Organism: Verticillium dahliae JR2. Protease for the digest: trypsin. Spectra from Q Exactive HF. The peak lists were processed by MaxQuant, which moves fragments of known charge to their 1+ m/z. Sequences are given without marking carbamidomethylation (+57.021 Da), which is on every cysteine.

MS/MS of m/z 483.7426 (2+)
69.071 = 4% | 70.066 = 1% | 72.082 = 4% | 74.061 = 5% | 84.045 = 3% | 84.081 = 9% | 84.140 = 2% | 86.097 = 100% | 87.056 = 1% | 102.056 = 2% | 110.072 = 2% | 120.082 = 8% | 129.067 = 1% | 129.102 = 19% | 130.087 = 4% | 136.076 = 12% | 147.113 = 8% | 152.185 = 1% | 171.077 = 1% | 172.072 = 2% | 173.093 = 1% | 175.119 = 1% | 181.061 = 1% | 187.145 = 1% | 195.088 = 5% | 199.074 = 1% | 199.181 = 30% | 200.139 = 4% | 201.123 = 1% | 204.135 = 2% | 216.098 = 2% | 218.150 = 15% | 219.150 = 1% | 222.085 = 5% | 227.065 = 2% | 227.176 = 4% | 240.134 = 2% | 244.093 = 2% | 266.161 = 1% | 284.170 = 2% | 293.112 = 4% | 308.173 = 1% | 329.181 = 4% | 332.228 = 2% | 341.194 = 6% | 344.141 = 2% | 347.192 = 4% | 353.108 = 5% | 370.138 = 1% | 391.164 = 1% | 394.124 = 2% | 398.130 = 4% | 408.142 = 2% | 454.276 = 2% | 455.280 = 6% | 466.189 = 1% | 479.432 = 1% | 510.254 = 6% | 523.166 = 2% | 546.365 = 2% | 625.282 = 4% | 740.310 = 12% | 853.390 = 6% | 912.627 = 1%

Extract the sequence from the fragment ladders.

Charge 2+ and m/z 483.7426 put the neutral mass of the precursor at 965.471 Da.

y ions read from the C-terminal end; the starting point is water plus a proton (19.018):
y1 147.113: +128.095 = K
y2 218.150: +71.037 = A
y3 347.192: +129.042 = E
y4 510.254: +163.062 = Y
y5 625.282: +115.028 = D
y6 740.310: +115.028 = D
y7 853.390: +113.080 = L/I
Difference between MH+ and the last y ion: 113.09 = L/I

The spectrum is assigned to ILDDYEAK, calculated mass 965.471 Da. Telling L from I takes more than these masses.

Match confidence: high
Peak labels:
84.045	imm E-18
84.081	imm K-17
86.097	imm L/I
102.056	imm E
129.102	y1-18
130.087	y1-17
136.076	imm Y
147.113	y1
199.181	a2
200.139	y2-18
201.123	y2-17
218.150	y2
227.176	b2
293.112	internal YE
329.181	y3-18
347.192	y3
394.124	internal DDY
408.142	internal DYE
510.254	y4
523.166	internal DDYE
625.282	y5
740.310	y6
853.390	y7